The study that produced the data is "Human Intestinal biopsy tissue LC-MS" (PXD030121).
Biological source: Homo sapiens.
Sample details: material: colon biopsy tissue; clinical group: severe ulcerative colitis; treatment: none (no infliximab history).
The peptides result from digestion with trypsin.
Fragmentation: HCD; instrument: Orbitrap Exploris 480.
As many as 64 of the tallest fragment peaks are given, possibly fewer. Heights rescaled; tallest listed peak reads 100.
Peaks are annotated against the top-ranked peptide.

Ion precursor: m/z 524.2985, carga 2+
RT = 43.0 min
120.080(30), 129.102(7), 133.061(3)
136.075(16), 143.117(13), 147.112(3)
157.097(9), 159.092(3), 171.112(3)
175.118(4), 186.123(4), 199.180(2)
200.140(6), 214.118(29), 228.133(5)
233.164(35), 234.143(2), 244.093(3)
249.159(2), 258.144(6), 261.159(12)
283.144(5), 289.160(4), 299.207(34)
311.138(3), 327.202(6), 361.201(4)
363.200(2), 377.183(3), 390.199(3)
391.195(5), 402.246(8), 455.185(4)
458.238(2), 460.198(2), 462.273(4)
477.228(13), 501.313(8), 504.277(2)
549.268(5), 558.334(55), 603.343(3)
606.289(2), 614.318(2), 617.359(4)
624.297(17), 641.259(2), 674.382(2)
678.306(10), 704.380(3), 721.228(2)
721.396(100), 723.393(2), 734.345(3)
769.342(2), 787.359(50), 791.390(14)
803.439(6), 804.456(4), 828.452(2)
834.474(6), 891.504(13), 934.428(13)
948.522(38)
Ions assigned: 175.12 -> y1 +R, 289.16 -> y2 +N, 402.25 -> y3 +L, 501.31 -> y4 +V, 558.33 -> y5 +G, 721.40 -> y6 +Y, 361.20 -> y6 2+, 834.47 -> y7 +I, 891.50 -> y8 +G, 948.52 -> y9 +G, 157.10 -> b2 +VG, 214.12 -> b3 +G, 327.20 -> b4 +I, 129.10 -> a2, 186.12 -> a3, 299.21 -> a4, 143.12 -> internal-GI-CO, 171.11 -> internal-GI, 200.14 -> internal-LN-CO, 228.13 -> internal-LN, 391.20 -> internal-GGIY, 136.08 -> immonium Y
Top hit: VGGIYGVLNR
Certainty: firm, 99%
Mods: none
Calculated mass: 1046.5873 Da
Bonds covered: 9 of 9
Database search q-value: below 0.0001
Species: Homo sapiens
Precursor neutral mass: 1046.582 Da
Residues the ladder does not order: none